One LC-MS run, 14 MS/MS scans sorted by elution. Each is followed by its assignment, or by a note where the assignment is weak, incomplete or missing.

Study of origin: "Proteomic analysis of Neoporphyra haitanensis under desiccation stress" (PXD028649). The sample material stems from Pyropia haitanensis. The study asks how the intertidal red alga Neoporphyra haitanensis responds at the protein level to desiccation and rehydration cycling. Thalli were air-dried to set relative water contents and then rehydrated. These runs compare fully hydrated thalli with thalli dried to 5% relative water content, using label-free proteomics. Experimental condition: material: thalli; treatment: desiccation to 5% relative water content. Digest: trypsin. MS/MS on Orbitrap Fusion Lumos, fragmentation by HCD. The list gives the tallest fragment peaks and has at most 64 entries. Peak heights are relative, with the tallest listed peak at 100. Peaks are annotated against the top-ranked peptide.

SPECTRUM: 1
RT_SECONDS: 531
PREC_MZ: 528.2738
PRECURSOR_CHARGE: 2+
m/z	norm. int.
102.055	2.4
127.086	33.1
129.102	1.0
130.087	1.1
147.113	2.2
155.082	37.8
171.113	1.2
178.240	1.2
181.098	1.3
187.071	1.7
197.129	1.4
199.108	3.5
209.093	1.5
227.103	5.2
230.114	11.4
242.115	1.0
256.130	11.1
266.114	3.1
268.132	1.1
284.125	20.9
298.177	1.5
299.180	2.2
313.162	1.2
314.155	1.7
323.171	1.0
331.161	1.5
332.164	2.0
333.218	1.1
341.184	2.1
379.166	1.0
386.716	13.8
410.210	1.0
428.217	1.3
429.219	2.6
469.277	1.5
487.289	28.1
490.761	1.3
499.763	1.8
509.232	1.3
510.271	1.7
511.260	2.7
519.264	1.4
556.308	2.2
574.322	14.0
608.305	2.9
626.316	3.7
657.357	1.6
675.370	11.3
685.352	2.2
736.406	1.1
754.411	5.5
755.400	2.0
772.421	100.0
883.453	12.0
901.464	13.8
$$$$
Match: none found

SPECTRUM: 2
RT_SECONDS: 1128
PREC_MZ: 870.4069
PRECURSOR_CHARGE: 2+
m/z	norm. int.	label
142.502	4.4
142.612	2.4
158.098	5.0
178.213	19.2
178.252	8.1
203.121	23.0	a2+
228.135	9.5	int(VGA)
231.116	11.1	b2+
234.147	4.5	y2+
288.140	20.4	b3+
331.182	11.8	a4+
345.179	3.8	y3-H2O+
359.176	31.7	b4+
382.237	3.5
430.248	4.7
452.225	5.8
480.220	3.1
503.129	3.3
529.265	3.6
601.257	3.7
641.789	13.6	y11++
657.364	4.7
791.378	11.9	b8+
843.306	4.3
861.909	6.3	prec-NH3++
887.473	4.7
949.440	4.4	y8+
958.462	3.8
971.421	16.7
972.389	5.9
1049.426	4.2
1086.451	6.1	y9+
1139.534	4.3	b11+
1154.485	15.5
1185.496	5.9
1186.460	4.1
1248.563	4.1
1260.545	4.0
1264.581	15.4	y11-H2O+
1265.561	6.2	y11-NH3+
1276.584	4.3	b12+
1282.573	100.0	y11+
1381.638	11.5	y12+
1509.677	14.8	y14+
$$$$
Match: MVGAVPVDGYQHTESK with a sodium ion in place of a proton (+21.982 Da); the site is not settled, 90%

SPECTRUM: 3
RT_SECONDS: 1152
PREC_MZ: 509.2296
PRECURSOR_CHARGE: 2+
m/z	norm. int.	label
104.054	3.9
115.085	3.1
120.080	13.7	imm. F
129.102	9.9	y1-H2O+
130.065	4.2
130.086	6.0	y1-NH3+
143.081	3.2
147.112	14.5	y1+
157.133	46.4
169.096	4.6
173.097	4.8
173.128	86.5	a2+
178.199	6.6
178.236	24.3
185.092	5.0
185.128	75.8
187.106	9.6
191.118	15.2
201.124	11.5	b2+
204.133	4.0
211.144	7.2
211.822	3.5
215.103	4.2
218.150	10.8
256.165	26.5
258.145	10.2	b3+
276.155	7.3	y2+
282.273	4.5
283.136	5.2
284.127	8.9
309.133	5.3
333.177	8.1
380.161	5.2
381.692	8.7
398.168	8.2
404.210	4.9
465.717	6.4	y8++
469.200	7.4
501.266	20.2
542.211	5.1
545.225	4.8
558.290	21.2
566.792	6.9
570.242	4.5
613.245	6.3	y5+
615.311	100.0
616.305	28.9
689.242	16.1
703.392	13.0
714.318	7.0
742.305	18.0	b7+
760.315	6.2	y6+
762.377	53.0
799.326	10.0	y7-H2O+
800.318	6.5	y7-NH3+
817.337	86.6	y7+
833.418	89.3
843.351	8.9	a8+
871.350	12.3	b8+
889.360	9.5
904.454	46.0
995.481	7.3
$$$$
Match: SIGFDAEEK + a sodium ion in place of a proton (+21.982 Da) (site open), 90%

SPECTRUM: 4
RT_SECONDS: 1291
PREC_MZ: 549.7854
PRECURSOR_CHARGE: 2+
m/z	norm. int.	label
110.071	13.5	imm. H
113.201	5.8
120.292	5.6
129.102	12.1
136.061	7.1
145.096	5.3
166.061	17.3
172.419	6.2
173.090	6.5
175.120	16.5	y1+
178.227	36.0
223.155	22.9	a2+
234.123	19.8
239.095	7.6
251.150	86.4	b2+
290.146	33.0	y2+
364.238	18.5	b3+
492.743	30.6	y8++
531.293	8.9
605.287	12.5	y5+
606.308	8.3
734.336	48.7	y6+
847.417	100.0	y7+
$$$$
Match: LHIELSDDR via the M+1 peak, 99%
Calculated mass: 1096.5513 Da

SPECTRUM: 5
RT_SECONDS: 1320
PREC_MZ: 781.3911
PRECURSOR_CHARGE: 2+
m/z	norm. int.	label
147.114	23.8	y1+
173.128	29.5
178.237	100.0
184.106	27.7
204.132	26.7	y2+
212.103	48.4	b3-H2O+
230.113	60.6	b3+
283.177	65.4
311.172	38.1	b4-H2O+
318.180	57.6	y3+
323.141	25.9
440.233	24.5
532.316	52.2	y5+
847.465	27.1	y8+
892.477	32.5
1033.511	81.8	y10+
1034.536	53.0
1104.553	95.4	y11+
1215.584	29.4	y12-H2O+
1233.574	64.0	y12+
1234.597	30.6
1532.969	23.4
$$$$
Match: AGTVEAGEDSITINGK, 99%
Calculated mass: 1560.7631 Da

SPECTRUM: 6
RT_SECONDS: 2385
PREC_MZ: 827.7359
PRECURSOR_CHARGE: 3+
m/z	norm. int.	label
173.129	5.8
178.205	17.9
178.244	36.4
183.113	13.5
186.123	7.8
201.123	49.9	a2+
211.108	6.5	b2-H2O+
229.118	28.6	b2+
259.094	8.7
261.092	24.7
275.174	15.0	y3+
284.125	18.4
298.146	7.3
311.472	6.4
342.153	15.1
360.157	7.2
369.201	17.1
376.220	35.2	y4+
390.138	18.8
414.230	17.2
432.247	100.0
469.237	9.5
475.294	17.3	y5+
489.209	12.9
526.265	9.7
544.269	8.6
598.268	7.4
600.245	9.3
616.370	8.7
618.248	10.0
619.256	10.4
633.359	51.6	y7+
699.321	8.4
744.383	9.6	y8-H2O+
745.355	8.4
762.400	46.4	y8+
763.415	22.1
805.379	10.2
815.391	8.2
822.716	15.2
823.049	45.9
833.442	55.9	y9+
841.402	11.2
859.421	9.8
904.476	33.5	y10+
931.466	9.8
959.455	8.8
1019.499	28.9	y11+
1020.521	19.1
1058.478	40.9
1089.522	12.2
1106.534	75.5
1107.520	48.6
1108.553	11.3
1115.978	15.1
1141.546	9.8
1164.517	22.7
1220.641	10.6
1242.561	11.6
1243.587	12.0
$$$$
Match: EVM(ox)EEVGVEGATLVDAAEGTVTGAK via the M+3 peak, 90%
Calculated mass: 2477.1843 Da

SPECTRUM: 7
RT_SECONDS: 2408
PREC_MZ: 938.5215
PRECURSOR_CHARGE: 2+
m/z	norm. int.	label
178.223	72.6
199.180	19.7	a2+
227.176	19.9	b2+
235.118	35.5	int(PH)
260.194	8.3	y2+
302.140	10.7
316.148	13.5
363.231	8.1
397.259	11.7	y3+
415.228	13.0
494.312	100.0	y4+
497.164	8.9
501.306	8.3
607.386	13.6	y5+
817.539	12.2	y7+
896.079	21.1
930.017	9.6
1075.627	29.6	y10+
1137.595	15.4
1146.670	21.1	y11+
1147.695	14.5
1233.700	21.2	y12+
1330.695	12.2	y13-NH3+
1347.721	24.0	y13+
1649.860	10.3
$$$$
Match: ILSDVNSAGNSPLLPHLK via the M+1 peak, 98%
Calculated mass: 1874.0262 Da

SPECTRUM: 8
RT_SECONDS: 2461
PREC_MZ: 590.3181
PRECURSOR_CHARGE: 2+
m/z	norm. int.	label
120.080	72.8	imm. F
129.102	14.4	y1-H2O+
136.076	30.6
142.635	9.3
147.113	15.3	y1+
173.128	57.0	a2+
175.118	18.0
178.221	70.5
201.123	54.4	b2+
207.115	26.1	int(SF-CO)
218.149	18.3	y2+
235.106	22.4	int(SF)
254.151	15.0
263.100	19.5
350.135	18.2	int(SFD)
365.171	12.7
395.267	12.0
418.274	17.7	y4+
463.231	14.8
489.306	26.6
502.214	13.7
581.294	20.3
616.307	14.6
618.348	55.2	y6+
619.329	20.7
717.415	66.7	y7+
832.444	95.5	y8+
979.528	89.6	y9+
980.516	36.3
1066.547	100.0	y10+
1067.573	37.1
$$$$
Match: LSFDVE(me)GSIAK, 30%

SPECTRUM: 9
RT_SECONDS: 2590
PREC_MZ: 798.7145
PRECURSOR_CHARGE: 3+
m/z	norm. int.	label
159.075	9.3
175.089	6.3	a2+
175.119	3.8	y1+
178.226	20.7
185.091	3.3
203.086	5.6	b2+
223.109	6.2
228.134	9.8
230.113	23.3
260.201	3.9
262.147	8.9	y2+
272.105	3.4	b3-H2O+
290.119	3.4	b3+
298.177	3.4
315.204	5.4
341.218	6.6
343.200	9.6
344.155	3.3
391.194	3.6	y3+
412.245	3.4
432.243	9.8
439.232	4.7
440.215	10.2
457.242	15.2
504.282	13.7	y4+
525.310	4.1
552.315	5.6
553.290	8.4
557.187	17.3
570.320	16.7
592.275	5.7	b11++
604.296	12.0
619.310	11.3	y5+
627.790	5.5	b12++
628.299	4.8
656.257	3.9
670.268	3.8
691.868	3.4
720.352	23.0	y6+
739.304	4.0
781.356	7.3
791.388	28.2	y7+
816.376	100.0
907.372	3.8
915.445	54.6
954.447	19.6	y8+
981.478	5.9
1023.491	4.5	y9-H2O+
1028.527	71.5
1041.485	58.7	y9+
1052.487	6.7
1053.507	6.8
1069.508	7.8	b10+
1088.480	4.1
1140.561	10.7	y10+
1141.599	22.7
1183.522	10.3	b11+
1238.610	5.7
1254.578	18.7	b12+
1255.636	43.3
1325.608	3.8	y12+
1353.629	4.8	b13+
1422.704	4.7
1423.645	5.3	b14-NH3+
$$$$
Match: MASLLSEHD(me)ANAVSYATDLESR, 60%; or MASLLSE(me)HDANAVSYATDLESR, 25%
Localization is not certain.

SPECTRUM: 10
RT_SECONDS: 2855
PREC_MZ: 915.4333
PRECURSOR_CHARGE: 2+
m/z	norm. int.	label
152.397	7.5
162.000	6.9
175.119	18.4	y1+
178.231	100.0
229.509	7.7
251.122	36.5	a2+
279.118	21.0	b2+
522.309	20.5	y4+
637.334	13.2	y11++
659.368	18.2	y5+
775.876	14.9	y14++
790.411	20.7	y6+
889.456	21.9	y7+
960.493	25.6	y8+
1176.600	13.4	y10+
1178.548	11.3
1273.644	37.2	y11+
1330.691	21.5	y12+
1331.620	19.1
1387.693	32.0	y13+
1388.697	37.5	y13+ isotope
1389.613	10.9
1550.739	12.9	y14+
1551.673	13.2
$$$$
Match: MFYGGPSEAVMHAIYR via the M+1 peak, 99%
Calculated mass: 1827.8436 Da

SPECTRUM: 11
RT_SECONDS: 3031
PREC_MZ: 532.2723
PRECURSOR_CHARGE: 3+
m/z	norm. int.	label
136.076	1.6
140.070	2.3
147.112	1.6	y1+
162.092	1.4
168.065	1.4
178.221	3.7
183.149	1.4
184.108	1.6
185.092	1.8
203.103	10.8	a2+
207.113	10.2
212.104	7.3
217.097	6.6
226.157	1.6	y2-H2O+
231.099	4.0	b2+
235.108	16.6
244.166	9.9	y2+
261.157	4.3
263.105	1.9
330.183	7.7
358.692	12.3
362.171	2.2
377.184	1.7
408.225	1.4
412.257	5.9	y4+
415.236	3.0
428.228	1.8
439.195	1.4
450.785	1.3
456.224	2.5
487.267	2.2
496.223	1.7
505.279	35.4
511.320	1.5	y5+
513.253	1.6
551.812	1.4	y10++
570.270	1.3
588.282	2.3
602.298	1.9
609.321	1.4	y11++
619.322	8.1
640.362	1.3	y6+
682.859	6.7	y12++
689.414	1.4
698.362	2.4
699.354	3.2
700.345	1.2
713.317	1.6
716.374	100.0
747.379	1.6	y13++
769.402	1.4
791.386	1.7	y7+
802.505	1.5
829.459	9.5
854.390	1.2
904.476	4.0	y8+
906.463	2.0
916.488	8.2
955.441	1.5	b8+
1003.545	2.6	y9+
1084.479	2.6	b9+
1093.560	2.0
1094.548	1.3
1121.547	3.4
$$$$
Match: TEFDVVLEEVPAPK + a sodium ion in place of a proton (+21.982 Da) (site open), 90%

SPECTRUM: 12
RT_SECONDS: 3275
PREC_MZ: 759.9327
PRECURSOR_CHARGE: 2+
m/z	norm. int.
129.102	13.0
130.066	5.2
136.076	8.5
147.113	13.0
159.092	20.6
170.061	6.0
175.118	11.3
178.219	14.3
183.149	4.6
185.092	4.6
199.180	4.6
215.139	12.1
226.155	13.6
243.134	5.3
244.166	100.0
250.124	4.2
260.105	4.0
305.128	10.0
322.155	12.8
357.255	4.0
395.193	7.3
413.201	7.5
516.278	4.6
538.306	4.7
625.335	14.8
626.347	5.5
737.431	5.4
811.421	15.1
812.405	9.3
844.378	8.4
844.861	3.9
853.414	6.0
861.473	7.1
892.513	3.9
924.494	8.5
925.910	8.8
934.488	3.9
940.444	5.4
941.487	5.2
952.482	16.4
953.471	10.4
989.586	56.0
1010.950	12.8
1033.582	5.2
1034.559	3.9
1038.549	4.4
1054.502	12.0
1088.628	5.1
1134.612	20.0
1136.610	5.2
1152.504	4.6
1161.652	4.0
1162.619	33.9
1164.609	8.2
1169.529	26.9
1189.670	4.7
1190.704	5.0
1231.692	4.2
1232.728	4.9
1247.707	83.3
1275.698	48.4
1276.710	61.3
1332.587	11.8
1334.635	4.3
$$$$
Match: no reliable match

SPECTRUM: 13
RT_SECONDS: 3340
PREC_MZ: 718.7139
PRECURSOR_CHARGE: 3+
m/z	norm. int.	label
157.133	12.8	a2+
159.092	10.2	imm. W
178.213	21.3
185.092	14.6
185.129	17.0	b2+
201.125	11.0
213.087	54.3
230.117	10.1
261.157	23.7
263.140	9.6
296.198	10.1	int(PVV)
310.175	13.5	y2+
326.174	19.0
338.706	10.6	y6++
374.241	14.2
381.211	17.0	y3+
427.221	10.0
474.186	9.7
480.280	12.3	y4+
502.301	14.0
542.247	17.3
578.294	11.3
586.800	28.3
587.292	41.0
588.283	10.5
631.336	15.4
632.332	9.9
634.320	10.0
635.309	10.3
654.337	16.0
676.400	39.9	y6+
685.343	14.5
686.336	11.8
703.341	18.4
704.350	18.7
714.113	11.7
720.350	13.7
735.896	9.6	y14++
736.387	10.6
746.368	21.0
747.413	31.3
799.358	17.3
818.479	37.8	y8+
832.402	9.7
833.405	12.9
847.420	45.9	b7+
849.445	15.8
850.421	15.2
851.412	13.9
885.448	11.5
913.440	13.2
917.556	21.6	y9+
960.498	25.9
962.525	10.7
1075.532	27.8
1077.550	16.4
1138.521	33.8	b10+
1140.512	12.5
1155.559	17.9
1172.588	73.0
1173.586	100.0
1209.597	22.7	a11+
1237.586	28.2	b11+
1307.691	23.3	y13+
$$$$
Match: LAEAWLYPDGVVAAPVVAYK, carrying a sodium ion in place of a proton (+21.982 Da) at an undetermined site, 90%

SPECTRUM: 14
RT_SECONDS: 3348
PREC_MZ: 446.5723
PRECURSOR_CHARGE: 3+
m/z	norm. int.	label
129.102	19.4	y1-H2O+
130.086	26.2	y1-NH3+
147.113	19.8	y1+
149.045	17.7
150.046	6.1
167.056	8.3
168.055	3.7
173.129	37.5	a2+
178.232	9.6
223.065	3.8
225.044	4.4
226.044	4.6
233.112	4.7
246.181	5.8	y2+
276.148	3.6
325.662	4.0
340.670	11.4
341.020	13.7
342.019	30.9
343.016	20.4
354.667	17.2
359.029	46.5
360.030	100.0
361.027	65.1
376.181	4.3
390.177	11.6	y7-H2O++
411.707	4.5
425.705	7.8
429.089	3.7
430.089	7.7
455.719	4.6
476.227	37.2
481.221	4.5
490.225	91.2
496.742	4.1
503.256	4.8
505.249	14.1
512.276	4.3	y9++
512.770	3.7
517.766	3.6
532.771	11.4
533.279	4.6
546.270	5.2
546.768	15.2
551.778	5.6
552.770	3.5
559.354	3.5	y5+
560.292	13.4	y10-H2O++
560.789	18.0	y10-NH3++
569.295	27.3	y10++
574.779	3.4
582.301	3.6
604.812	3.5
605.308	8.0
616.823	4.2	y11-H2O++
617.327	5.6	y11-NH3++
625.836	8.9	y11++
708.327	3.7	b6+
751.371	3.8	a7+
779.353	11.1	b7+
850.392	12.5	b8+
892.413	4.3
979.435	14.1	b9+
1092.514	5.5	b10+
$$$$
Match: SLNLLEAAELVK with a calcium ion in place of two protons (+37.947 Da) (unlocalised), 90%